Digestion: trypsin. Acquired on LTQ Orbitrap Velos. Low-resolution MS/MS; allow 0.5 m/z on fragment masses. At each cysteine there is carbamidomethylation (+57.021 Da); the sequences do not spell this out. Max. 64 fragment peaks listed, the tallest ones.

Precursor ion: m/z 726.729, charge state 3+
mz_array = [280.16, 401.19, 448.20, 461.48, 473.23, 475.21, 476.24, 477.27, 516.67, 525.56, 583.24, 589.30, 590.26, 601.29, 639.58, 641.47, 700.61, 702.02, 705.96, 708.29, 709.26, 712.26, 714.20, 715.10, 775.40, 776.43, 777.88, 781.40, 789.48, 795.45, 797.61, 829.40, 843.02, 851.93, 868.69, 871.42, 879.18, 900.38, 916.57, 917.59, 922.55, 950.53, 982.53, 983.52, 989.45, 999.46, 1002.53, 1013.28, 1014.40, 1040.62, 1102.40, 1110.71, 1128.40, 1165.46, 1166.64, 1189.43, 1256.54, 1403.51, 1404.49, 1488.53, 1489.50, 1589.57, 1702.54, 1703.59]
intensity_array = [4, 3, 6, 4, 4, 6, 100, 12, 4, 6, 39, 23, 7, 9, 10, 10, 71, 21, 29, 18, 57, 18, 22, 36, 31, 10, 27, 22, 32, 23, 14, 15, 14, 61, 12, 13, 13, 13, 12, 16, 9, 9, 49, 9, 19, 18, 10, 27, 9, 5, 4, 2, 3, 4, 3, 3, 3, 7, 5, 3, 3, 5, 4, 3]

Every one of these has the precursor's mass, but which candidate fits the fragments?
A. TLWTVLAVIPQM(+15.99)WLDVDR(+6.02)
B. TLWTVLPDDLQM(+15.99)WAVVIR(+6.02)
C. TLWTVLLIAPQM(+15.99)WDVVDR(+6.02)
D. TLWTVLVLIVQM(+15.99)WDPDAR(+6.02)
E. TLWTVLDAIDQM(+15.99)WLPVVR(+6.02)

Choice E (TLWTVLDAIDQM(+15.99)WLPVVR(+6.02)).

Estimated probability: 0.99
Fragment assignments: 280.16 -> y2, 401.19 -> b3, 476.24 -> y4, 477.27 -> y4 M+1, 583.24 -> y9^2, 589.30 -> y5, 590.26 -> y5 M+1, 601.29 -> b5, 639.58 -> y10^2, 714.20 -> b6, 775.40 -> y6, 776.43 -> y6 M+1, 789.48 -> y13^2, 795.45 -> b13^2, 829.40 -> b7, 843.02 -> b14-H2O^2, 851.93 -> b14^2, 900.38 -> b8 or b15^2, 922.55 -> y7, 982.53 -> y16^2, 999.46 -> b17^2, 1128.40 -> b10, 1165.46 -> y9, 1166.64 -> y9 M+1, 1256.54 -> b11, 1403.51 -> b12, 1404.49 -> b12 M+1, 1589.57 -> b13